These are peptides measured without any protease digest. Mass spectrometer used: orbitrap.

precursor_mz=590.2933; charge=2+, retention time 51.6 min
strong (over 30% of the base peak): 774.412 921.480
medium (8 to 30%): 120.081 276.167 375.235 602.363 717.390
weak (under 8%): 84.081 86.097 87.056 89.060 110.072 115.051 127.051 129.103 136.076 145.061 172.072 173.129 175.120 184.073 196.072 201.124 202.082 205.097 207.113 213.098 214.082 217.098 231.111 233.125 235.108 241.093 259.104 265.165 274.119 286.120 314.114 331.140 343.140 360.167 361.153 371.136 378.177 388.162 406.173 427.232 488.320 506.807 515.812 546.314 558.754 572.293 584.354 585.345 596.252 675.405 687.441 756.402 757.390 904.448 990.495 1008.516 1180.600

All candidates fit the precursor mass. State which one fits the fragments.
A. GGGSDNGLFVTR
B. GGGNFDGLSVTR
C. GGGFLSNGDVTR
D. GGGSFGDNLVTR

D, which is GGGSFGDNLVTR.

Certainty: near certain, 99%
Fragment assignments:
ion	m/z
immonium L/I	86.097
a2	87.056
b2	115.051
immonium F	120.081
int(GS-18)	127.051
int(GS)	145.061
b3	172.072
int(VT-28)	173.129
y1	175.120
int(GGS-18)	184.073
int(VT)	201.124
int(GGS)	202.082
int(FG)	205.097
int(SF-28)	207.113
int(SF-18)	217.098
a4	231.111
int(SF)	235.108
b4-18	241.093
b4	259.104
y2	276.167
y3	375.235
a5	378.177
b5-18	388.162
b5	406.173
y4	488.320
y5-18	584.354
y5	602.363
y6	717.390
y7-18	756.402
y7-17	757.390
y7	774.412
y8-17	904.448
y8	921.480
y9-18	990.495
y9	1008.516